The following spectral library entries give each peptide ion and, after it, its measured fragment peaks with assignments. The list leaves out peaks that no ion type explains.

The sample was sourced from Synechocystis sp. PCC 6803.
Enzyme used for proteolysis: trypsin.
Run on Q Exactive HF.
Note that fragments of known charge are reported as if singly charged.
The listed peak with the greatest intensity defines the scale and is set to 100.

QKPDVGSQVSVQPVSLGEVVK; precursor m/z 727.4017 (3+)
101.071	17	a1
129.102	15	y1-H2O
147.113	4	y1
159.113	8	int(VS-CO)
173.128	9	y3++
187.108	16	int(VS)
216.097	3	int(SQ)
228.134	4	int(QV)
239.150	14	b2-H2O
240.134	15	b2-NH3
246.181	4	y2
284.160	4	int(PVS)
345.250	6	y3
531.313	11	y5
551.282	6	b5-NH3
583.307	7	int(PVSLGE)
731.429	17	y7
823.393	4	b8-NH3
830.499	8	y8
840.421	4	b8
927.551	100	y9
939.485	3	b9
1038.582	22	y10-NH3
1055.611	8	y10
Confidence: 99%

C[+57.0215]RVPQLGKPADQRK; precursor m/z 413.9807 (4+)
129.102	87	y1-H2O
147.113	7	y1
300.112	10	b2-NH3
317.138	22	b2
321.163	4	b5++
388.212	20	a3
399.180	3	b3-NH3
416.207	84	b3
431.272	32	y3
450.255	4	y8++
546.297	3	y4
617.335	3	y5
641.317	19	b5
696.376	4	y6-H2O
714.389	100	y6
1012.590	10	y9
1123.620	8	y10-NH3
Confidence: 99%